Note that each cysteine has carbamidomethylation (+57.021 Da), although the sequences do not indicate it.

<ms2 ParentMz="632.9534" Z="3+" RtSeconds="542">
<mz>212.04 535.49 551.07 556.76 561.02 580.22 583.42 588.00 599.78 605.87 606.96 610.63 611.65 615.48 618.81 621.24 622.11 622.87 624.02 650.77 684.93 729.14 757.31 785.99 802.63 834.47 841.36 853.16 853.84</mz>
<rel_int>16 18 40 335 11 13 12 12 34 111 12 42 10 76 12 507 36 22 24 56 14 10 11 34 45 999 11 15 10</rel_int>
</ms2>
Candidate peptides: {"QTPGGRPTNM(ox)NM(ox)NQYR": "90%"}
PTMs: oxidation on M10 and oxidation on M12; Formula: C75H121N27O27S2; Calculated monoisotopic mass: 1895.8367 Da; Precursor mass error: +0.9 ppm; Bond coverage: 2 of 15; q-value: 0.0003; Taxon: Akkermansia muciniphila
Peak annotations: 834.47 = y14(2+) | 556.76 = y14(3+) | 785.99 = y13(2+)

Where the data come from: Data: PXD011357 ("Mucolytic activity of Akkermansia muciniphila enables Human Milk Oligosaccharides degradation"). Biological source: Akkermansia muciniphila ATCC BAA-835. Sample conditions: strain: Muc T (ATCC BAA-835); material: cells; genotype: wild type; medium: basal medium with 0.5% purified mucin; time: 15 h. The protein sample was treated with trypsin for digestion. Peptides were fragmented with CID and the spectra were recorded on LTQ Orbitrap. MS2 resolution: low (0.5 m/z tolerance).